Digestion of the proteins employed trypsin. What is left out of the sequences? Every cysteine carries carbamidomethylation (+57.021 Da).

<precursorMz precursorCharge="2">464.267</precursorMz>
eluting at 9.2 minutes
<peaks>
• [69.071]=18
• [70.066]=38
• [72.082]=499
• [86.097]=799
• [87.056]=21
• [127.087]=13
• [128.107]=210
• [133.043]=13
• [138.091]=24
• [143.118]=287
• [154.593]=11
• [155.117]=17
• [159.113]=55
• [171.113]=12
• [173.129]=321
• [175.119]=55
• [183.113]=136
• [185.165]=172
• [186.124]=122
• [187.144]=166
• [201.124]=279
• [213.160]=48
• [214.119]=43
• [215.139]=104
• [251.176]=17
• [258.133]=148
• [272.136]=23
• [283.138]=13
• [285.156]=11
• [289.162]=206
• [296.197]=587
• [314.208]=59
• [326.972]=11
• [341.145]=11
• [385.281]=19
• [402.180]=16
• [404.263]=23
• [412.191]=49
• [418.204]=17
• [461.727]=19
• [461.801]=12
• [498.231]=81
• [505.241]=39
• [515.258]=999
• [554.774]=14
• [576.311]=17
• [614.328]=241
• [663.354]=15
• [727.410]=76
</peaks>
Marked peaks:
- 175.119: y1 +R
- 289.162: y2 +N
- 418.204: y3 +E
- 515.258: y4 +P
- 258.133: y4(2+)
- 614.328: y5 +V
- 727.410: y6 +I
- 201.124: b2 +VT
- 314.208: b3 +I
- 272.136: y2-NH3
- 498.231: y4-NH3
- 183.113: b2-H2O
- 296.197: b3-H2O
- 173.129: a2
- 185.165: int. IV-CO
- 187.144: int. TI-CO
- 213.160: int. IV
- 215.139: int. TI
- 341.145: int. PEN
- 70.066: imm. P
- 72.082: imm. V
- 86.097: imm. L/I
- 87.056: imm. N
Call: VTIVPENR 0.99
Modifications: none; Formula: C40H70N12O13; Theoretical neutral mass: 926.5185 Da; Source protein: Pyridoxine 5'-phosphate synthase (pdxJ, O26102); Location: 91-98; Protein's organism: Helicobacter pylori; Order not fixed by the main ion series: V1-T2